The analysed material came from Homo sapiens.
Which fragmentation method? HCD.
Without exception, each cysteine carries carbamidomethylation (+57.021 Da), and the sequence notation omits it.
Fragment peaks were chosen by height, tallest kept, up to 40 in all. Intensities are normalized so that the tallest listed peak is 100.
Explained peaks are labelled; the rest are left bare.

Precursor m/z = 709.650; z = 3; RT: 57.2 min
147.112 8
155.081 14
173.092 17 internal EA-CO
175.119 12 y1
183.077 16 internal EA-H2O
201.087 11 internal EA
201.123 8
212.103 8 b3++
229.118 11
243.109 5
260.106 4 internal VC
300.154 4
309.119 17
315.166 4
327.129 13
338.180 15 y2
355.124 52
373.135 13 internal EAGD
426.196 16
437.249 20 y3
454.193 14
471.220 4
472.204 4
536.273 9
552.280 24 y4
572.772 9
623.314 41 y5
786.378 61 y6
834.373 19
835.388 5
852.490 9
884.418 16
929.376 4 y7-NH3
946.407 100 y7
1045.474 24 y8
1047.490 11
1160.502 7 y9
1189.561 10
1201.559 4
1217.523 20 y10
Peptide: [+42.0106]-KDHMREAGDVCYADVYR
Conf.: 0.99
Modified residues: acetylation on the N-terminus
Formula: C89H135N27O30S2
Species: Homo sapiens
Neutral mass: 2125.928 Da